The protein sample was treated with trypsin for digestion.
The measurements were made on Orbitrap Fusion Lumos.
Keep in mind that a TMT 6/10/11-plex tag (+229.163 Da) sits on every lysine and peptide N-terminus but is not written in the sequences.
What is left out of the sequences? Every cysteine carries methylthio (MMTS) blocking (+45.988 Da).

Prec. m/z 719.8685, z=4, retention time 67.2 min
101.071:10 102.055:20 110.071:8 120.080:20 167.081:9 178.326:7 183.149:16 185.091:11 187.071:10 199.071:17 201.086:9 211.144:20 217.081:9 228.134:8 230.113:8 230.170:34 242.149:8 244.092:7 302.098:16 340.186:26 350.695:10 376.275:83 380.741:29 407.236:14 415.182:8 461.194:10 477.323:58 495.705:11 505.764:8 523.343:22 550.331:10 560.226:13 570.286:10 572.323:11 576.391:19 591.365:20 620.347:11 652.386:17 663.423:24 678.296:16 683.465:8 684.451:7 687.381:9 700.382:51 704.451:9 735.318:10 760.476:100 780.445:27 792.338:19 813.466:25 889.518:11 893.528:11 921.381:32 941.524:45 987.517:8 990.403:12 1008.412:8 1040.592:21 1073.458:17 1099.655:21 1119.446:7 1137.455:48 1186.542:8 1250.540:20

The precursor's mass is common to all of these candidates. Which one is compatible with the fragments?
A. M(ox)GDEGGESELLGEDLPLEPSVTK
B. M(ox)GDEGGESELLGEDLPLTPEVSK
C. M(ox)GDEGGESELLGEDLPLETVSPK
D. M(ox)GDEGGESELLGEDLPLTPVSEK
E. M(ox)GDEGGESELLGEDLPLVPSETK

The answer is A. Matched b and y ions stand at 16 for A, 11 for B, 13 for C, 11 for D and 12 for E.

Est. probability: 99%
Explained peaks:
  760.476 y5
  376.275 y1
  477.323 y2
  1137.455 b9
  230.170 tag ion
  921.381 b7
  380.741 y5^2+
  340.186 internal PLE
  663.423 y4
  1099.655 y8
  211.144 internal LP
  1250.540 b10
  102.055 E immonium
  576.391 y3
  792.338 b6
  199.071 internal ES-H2O
  1073.458 b9-CH4SO
  302.098 internal GDE
  183.149 internal LP-CO
  678.296 b4
  990.403 b8-H2O
  889.518 y6
  185.091 internal PS
  735.318 b5
  187.071 internal EG
  550.331 y8^2+
  217.081 internal ES
  167.081 internal PS-H2O
  1186.542 b10-CH4SO
  1008.412 b8
  415.182 internal LGED
  244.092 internal EGG
  1119.446 b9-H2O